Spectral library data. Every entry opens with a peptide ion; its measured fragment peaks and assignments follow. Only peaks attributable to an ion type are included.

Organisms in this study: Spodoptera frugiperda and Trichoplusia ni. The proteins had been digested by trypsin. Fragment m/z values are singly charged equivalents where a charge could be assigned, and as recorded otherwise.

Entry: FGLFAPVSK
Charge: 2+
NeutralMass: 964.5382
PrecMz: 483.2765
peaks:
120.081 (859) imm(F); 129.103 (30) y1-18;
147.113 (38) y1; 169.097 (32) AP internal;
169.134 (63) PV-28 internal; 177.102 (139) a2;
197.129 (57) PV internal; 205.097 (394) b2;
216.135 (58) y2-18; 219.113 (19) FA internal;
233.165 (103) LF-28 internal; 234.145 (260) y2;
261.160 (61) LF internal; 266.152 (23) PVS-18 internal;
268.165 (24) APV internal; 284.161 (97) PVS internal;
316.166 (37) FAP internal; 318.182 (206) b3;
333.215 (32) y3; 355.199 (19) APVS internal;
389.220 (45) GLFA internal; 412.257 (50) y4-18;
415.234 (30) FAPV internal; 430.267 (999) y4;
501.305 (568) y5; 648.373 (818) y6;
761.457 (232) y7; 818.479 (643) y8
Assignment confidence: 99%

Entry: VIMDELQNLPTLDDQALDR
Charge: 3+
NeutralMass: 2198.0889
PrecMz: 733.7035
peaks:
175.119 (68) y1; 185.165 (137) a2;
200.140 (40) NL-28 internal; 213.160 (93) b2;
228.135 (39) NL internal; 313.189 (40) QAL internal;
376.118 (44) MDE internal; 515.249 (24) y9-17^2+;
588.268 (50) b5; 602.328 (63) y5;
701.352 (38) b6; 717.354 (89) y6;
832.380 (198) y7; 926.435 (23) b8-17;
943.469 (132) b8; 945.458 (112) y8;
1046.512 (110) y9; 1056.529 (78) b9;
1125.552 (169) y10-18; 1143.565 (999) y10
Assignment confidence: 99%

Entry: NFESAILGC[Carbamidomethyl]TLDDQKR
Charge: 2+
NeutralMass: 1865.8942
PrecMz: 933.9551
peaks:
175.120 (83) y1; 234.123 (68) a2;
262.118 (96) b2; 391.154 (65) b3;
431.276 (92) y3; 531.220 (87) b5-18;
532.205 (72) b5-17; 1035.480 (72) y8;
1092.513 (999) y9; 1205.600 (652) y10;
1206.588 (311) b11; 1318.688 (182) y11;
1389.715 (82) y12
Assignment confidence: 99%

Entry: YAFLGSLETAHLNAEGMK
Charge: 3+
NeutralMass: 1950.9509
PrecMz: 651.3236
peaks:
120.081 (506) imm(F); 136.076 (617) imm(Y);
147.113 (178) y1; 207.113 (583) a2;
235.107 (466) b2; 335.175 (161) y3;
382.176 (169) b3; 762.385 (128) y7;
785.910 (267) y15^2+; 859.426 (296) y16^2+;
899.443 (369) y8; 970.476 (176) y9;
1071.527 (326) y10; 1200.571 (453) y11;
1457.709 (999) y14
Assignment confidence: 99%